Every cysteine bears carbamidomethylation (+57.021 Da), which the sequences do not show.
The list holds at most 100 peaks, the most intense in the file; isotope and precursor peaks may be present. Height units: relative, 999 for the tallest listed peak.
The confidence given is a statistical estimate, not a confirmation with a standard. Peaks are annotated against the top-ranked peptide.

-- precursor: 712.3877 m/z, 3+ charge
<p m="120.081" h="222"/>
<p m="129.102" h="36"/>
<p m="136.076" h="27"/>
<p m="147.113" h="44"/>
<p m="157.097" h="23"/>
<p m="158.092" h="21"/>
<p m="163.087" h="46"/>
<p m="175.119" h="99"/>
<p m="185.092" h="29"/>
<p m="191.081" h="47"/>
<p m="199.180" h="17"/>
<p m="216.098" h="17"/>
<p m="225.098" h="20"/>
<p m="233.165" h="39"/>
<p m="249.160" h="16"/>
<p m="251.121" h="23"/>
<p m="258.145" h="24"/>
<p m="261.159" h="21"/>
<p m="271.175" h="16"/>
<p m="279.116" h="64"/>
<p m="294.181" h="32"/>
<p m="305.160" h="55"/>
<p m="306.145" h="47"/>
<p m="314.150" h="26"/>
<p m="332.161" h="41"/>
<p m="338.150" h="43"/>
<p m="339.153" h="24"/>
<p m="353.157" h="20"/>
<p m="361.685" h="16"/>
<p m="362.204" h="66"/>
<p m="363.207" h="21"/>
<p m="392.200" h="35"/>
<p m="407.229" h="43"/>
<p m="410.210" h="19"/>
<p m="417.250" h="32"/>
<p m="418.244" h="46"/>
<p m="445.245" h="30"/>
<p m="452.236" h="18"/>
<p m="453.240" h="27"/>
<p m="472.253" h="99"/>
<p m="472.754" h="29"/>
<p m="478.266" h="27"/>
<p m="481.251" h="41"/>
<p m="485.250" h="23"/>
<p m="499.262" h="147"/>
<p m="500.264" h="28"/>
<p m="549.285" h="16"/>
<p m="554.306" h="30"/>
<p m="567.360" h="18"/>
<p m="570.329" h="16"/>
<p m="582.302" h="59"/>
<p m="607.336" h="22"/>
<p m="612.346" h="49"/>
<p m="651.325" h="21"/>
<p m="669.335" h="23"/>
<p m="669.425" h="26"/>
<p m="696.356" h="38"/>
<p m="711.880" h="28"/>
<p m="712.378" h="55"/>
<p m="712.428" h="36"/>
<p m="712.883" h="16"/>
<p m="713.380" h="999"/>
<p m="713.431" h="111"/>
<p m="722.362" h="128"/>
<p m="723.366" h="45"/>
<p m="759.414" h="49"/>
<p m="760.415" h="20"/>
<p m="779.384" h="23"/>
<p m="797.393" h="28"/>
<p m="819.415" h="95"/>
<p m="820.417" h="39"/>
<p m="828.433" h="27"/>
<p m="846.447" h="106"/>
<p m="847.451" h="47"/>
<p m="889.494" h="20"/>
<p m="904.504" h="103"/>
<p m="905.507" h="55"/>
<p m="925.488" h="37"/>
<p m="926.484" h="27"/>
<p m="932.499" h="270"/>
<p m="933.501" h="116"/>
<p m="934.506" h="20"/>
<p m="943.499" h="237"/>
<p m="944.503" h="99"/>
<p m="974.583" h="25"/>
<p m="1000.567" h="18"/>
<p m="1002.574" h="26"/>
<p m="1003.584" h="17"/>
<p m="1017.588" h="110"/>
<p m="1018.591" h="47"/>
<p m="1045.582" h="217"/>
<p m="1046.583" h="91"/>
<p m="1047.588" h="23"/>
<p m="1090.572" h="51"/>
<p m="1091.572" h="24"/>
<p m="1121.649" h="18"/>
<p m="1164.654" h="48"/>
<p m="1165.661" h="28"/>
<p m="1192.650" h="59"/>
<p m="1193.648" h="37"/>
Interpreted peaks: 120.081 imm. F, 129.102 y1-18, 147.113 y1, 157.097 internal PS-28, 163.087 a1, 185.092 internal PS, 191.081 b1, 216.098 internal SQ, 225.098 internal HS, 233.165 internal FI-28, 258.145 y2-17, 261.159 internal FI, 314.150 internal FPS-18, 332.161 internal FPS, 338.150 b2, 353.157 internal HSQ, 361.685 b5(2+), 362.204 y3, 363.207 y3 iso1, 410.210 b6(2+), 445.245 internal LFPS, 472.253 y8(2+), 472.754 y8(2+) iso1, 481.251 y4-18, 485.250 internal SFIH, 499.262 y4, 500.264 y4 iso1, 582.302 internal PSFIH, 607.336 b4, 612.346 y5, 669.335 internal PSFIHS, 722.362 b5, 723.366 b5 iso1, 759.414 y6, 760.415 y6 iso1, 819.415 b6, 820.417 b6 iso1, 828.433 y7-18, 846.447 y7, 847.451 y7 iso1, 904.504 a7, 905.507 a7 iso1, 925.488 y8-18, 926.484 y8-18 iso1, 932.499 b7, 933.501 b7 iso1, 934.506 b7 iso2, 943.499 y8, 944.503 y8 iso1, 1017.588 a8, 1018.591 a8 iso1, 1045.582 b8, 1046.583 b8 iso1, 1047.588 b8 iso2, 1090.572 y9, 1091.572 y9 iso1, 1164.654 a9, 1165.661 a9 iso1, 1192.650 b9, 1193.648 b9 iso1
First choice: [Carbamyl]-FFIRDPILFPSFIHSQK (99%)
Mods: carbamylation on the N-terminus | Molecular formula: C104H151N25O24 | Theoretical neutral mass: 2134.1364 Da | Error: +2.3 ppm | Cleavages seen: 14 of 16 | Protein match: Catalase (CAT, P04040) | Location: 153-169 | Taxon: Homo sapiens

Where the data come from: Sampled organism(s): Homo sapiens. Conditions of this sample: clinical group: histologically normal; time: adult; material: CD4+ T cells; extract: basic reversed-phase peptide fractionation; method: basic reversed-phase fractionation, LTQ Orbitrap Elite; fraction: 03. Peptide fragmentation: HCD.